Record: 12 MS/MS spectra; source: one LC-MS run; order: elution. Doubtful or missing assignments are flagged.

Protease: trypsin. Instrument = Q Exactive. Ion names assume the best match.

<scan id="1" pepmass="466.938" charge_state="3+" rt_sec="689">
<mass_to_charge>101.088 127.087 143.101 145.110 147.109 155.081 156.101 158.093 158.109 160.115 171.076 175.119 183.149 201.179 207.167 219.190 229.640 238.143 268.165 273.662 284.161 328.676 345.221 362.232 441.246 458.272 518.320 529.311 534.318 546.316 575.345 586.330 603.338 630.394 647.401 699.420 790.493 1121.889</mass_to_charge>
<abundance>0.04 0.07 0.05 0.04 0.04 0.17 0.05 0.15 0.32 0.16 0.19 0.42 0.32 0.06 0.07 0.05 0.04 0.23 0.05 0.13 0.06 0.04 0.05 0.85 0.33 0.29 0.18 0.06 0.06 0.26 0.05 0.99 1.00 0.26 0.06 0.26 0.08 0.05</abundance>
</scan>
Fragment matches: 175.119 = y1 +R | 345.221 = y3 +GL | 458.272 = y4 +P[Oxidation] | 229.640 = y4++ | 529.311 = y5 +A | 586.330 = y6 +G | 362.232 = b1 +[iTRAQ8plex]-G | 158.093 = y1-NH3 | 441.246 = y4-NH3 | 171.076 = int. P[Oxidation]G | 284.161 = int. P[Oxidation]GL
Peptide candidates: {"[iTRAQ8plex]-GPP[Oxidation]GLAGAP[Oxidation]GLR": "favoured", "[iTRAQ8plex]-GP[Oxidation]PGLAGAP[Oxidation]GLR": "outside chance"}
Same sequence; the site is what is uncertain.

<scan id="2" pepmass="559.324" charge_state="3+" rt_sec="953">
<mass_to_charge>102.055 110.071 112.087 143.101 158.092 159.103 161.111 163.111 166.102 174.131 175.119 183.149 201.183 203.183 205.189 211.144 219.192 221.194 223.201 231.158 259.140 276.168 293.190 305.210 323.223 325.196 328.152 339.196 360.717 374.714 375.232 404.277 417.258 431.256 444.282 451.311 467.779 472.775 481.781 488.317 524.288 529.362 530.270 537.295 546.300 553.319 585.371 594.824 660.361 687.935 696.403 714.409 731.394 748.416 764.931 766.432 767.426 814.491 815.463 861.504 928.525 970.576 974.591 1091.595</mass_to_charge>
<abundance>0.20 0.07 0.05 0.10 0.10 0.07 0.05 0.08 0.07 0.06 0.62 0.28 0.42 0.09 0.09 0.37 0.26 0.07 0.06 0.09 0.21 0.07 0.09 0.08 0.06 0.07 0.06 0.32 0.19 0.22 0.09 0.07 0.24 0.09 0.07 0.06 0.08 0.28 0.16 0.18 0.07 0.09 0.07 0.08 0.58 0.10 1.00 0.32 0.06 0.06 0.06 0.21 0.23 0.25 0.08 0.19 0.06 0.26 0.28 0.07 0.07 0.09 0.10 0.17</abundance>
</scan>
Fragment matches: 276.168 = y2 +RT | 375.232 = y3 +V | 585.371 = y5 +LP | 293.190 = y5++ | 714.409 = y6 +E | 815.463 = y7 +T | 748.416 = b4 | 861.504 = b5 +I | 1091.595 = b7 +TE | 102.055 = y1-H2O | 259.140 = y2-NH3 | 696.403 = y6-H2O | 731.394 = b4-NH3 | 553.319 = p-H2O+++ | 112.087 = imm(R-NH3) | 305.210 = cleaved tag
Peptide candidates: {"[iTRAQ8plex]-NTVEITELPVRT": "favoured", "[iTRAQ8plex]-NTVEITEPLVRT": "outside chance"}
These differ by one swap of neighbours.

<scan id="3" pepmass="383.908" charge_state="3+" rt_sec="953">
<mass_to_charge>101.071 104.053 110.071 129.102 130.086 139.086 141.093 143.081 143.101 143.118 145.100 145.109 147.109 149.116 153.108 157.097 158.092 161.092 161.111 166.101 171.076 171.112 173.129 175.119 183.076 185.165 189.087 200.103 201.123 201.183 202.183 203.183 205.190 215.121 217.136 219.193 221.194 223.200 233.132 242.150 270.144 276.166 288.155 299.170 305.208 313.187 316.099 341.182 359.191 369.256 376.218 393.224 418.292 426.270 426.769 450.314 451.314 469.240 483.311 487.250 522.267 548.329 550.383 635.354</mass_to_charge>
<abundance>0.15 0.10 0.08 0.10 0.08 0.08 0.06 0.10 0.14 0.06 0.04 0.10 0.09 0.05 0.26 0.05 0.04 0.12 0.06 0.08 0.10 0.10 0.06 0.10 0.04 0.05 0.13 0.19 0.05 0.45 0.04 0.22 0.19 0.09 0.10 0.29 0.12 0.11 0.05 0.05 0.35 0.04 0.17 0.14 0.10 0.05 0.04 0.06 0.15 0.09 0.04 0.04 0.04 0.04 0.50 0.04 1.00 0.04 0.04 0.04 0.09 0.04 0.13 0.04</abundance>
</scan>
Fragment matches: 451.314 = y1 +K[iTRAQ8plex] | 550.383 = y2 +V | 189.087 = b2 +ST | 288.155 = b3 +V | 359.191 = b4 +A | 487.250 = b5 +Q | 171.076 = b2-H2O | 270.144 = b3-H2O | 341.182 = b4-H2O | 469.240 = b5-H2O | 161.092 = a2 | 299.170 = int. VAQ | 313.187 = int. AQL | 101.071 = imm(Q)
Peptide candidates: {"STVAQLVK[iTRAQ8plex]": "secure"}

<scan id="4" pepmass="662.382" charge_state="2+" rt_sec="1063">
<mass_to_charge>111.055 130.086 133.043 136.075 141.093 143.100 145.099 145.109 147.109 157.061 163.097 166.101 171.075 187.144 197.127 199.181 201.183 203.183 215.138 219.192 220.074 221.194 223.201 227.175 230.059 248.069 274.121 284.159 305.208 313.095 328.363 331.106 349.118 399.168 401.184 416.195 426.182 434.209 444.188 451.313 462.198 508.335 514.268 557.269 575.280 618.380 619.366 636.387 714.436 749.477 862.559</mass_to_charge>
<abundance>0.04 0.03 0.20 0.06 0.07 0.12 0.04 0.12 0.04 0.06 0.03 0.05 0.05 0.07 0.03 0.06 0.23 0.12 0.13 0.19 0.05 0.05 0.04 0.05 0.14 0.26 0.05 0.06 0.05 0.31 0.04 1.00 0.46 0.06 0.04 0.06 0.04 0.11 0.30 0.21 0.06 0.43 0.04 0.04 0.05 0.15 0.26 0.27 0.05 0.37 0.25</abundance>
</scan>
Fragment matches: 451.313 = y1 +K[iTRAQ8plex] | 508.335 = y2 +G | 636.387 = y3 +Q | 749.477 = y4 +L | 862.559 = y5 +L | 248.069 = b2 +C[Carbamidomethyl]S | 349.118 = b3 +T | 462.198 = b4 +I | 575.280 = b5 +L | 618.380 = y3-H2O | 619.366 = y3-NH3 | 230.059 = b2-H2O | 331.106 = b3-H2O | 444.188 = b4-H2O | 557.269 = b5-H2O | 133.043 = a1 | 220.074 = a2 | 187.144 = int. TI-CO | 197.127 = int. TI-H2O | 199.181 = int. IL-CO | 215.138 = int. TI | 227.175 = int. IL | 305.208 = cleaved tag
Peptide candidates: {"C[Carbamidomethyl]STILLQGK[iTRAQ8plex]": "secure"}

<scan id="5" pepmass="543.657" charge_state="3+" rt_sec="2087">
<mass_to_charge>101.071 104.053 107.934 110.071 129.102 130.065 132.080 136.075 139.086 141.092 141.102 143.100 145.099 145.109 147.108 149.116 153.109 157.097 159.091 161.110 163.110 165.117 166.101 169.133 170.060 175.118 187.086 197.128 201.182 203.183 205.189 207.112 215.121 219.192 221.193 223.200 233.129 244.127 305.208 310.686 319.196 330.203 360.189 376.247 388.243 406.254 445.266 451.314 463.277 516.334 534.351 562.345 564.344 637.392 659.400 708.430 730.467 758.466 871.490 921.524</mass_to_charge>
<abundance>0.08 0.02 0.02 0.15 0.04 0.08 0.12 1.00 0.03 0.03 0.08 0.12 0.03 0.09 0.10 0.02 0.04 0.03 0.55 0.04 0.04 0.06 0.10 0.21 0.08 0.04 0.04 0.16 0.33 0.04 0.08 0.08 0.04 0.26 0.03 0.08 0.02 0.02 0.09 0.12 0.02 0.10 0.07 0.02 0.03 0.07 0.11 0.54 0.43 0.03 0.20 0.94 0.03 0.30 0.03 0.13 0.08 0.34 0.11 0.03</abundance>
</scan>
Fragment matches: no assignments
Peptide candidates: unidentified

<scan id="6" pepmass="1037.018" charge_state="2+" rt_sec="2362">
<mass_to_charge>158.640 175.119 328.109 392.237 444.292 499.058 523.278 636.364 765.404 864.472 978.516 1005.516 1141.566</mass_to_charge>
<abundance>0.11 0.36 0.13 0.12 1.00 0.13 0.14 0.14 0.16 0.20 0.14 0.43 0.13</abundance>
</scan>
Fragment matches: 175.119 = y1 +R | 444.292 = y4 +GIV | 392.237 = b1 +[iTRAQ8plex]-S | 523.278 = b2 +M | 636.364 = b3 +L | 765.404 = b4 +E | 864.472 = b5 +V | 978.516 = b6 +N | 1141.566 = b7 +Y
Peptide candidates: {"[iTRAQ8plex]-SMLEVNYPM[Oxidation]EN[Deamidated]GIVR": "probable"}

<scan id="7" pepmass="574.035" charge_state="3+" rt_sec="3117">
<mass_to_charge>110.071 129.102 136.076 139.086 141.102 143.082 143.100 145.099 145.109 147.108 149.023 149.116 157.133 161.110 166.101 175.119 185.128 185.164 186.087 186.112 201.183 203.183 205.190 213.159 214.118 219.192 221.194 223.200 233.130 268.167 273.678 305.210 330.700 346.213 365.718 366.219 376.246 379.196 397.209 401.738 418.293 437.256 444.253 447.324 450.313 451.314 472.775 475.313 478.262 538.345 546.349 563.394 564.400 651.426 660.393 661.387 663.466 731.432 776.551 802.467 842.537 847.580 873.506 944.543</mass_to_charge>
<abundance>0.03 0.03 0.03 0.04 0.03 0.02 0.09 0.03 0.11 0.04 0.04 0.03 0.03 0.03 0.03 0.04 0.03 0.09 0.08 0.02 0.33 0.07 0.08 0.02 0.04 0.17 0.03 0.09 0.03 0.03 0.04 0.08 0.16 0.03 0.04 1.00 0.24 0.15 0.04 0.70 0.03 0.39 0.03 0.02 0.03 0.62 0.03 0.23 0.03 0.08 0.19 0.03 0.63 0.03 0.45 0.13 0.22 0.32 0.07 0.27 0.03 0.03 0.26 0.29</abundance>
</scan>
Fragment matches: 175.119 = y1 +R | 475.313 = b2 +[iTRAQ8plex]-VA | 546.349 = b3 +A | 660.393 = b4 +N | 731.432 = b5 +A | 447.324 = a2 | 305.210 = cleaved tag
Peptide candidates: {"[iTRAQ8plex]-VAANAPK[iTRAQ8plex]GILR picked at isotope +2": "uncertain"}

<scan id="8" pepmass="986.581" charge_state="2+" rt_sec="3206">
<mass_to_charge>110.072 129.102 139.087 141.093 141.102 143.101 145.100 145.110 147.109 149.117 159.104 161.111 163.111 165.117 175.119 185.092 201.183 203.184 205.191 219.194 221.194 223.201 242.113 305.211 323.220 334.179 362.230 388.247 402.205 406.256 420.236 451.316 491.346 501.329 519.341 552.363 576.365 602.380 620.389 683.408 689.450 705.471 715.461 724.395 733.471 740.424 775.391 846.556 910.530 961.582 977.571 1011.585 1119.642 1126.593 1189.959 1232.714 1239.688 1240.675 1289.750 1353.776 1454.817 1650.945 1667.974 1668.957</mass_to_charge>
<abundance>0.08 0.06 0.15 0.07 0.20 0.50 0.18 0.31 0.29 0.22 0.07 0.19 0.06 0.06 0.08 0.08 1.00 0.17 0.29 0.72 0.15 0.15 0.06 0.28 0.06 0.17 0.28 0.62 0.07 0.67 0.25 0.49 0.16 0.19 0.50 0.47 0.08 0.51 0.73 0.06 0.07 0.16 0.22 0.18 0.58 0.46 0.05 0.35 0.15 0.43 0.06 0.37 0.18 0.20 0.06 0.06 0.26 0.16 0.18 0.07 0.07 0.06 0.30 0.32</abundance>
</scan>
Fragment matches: no assignments
Peptide candidates: unknown

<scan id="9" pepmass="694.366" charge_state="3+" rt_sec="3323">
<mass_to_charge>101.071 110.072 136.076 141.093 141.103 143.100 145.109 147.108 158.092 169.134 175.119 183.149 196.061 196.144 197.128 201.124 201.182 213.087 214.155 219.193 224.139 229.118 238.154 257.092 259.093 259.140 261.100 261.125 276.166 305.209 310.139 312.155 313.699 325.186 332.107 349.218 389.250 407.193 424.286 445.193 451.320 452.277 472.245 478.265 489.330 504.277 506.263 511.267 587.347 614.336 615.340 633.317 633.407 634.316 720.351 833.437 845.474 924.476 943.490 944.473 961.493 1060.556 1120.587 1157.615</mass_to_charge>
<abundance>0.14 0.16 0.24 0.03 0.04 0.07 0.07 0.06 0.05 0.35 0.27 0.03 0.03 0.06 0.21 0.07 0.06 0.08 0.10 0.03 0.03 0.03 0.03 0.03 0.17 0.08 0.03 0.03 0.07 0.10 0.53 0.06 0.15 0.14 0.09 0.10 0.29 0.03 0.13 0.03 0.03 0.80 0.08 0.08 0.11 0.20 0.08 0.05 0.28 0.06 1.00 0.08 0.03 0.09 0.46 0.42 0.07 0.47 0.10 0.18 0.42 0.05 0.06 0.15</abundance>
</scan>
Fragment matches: 175.119 = y1 +R | 276.166 = y2 +T | 389.250 = y3 +I | 504.277 = y4 +D | 1060.556 = y9 | 1157.615 = y10 +P | 452.277 = b1 +[iTRAQ8plex]-F | 615.340 = b2 +Y | 924.476 = b5 +PPD | 158.092 = y1-NH3 | 259.140 = y2-NH3 | 424.286 = a1 | 587.347 = a2 | 201.124 = int. DI-CO | 213.087 = int. PD | 229.118 = int. DI | 259.093 = int. E[Methyl]D | 261.125 = int. YP | 310.139 = int. PPD | 407.193 = int. PPDP | 101.071 = imm(Q) | 136.076 = imm(Y)
Peptide candidates: {"[iTRAQ8plex]-FYPPDPAQLTE[Methyl]DITR": "outside chance"}

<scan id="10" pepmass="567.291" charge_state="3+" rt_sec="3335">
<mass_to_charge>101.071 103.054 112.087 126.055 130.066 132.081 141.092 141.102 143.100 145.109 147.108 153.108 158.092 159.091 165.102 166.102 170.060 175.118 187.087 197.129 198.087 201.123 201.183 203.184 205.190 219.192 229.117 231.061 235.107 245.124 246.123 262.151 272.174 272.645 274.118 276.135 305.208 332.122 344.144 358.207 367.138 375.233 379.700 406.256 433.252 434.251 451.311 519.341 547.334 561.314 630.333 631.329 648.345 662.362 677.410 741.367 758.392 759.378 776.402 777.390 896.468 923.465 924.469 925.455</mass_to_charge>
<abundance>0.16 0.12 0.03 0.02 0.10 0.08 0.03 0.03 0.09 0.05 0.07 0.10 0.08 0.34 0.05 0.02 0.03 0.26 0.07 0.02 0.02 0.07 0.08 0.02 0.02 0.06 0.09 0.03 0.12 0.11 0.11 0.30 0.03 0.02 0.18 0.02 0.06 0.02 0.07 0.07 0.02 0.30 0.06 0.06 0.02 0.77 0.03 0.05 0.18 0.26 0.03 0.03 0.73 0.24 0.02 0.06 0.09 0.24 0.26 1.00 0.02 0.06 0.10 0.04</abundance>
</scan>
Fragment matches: no assignments
Peptide candidates: no reliable match

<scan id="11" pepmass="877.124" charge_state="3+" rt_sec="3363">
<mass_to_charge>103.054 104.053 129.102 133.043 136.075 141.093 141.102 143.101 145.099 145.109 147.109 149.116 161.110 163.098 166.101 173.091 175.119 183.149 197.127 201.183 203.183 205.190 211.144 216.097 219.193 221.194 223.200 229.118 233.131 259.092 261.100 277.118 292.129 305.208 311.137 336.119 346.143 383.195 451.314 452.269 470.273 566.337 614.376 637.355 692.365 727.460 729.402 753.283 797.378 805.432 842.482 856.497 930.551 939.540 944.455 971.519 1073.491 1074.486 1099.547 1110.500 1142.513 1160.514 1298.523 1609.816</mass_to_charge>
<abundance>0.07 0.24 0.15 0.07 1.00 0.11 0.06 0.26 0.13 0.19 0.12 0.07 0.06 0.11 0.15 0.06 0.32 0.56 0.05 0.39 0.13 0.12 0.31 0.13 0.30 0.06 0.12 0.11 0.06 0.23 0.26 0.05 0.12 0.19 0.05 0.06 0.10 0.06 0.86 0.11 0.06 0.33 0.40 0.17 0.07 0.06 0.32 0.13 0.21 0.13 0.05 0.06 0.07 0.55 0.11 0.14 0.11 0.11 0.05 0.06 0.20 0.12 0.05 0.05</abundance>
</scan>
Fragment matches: 451.314 = y1 +K[iTRAQ8plex] | 614.376 = y2 +Y | 727.460 = y3 +I | 856.497 = y4 +E | 971.519 = y5 +D | 452.269 = b1 +[iTRAQ8plex]-F | 637.355 = b3 +NA | 797.378 = b4 +C[Carbamidomethyl] | 944.455 = b5 +F | 1073.491 = b6 +E | 1160.514 = b7 +S | 1142.513 = b7-H2O | 133.043 = imm(C(cam)) | 136.075 = imm(Y) | 305.208 = cleaved tag | 1074.486 = b6 iso1
Peptide candidates: {"[iTRAQ8plex]-FNAC[Carbamidomethyl]FESVATNIDEIYK[iTRAQ8plex]": "probable"}

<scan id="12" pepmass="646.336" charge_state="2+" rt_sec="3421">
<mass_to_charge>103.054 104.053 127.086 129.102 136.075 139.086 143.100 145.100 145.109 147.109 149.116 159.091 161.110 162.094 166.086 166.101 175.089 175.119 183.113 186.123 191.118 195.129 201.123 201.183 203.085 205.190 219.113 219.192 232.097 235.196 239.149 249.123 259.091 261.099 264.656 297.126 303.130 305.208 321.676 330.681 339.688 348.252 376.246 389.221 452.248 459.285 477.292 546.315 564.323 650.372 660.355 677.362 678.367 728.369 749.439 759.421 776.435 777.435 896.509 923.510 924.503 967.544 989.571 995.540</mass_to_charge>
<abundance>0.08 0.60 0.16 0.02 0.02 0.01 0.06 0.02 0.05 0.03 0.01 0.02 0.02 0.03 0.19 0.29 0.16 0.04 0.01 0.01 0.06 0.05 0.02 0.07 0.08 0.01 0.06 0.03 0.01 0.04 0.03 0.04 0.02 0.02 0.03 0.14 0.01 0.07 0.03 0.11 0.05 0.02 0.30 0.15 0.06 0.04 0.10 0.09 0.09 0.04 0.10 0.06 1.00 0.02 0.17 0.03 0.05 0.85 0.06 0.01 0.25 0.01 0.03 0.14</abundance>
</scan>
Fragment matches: 166.086 = y1 +F | 297.126 = y2 +M | 376.246 = b1 +[iTRAQ8plex]-A | 477.292 = b2 +T | 564.323 = b3 +S | 678.367 = b4 +N | 777.435 = b5 +V | 924.503 = b6 +F | 995.540 = b7 +A | 459.285 = b2-H2O | 546.315 = b3-H2O | 660.355 = b4-H2O | 759.421 = b5-H2O | 348.252 = a1 | 650.372 = a4 | 749.439 = a5 | 896.509 = a6 | 967.544 = a7 | 175.089 = int. AM-CO | 191.118 = int. FA-CO | 203.085 = int. AM | 219.113 = int. FA | 303.130 = int. TSN | 104.053 = imm(M) | 305.208 = cleaved tag
Peptide candidates: {"[iTRAQ8plex]-ATSNVFAMF": "secure"}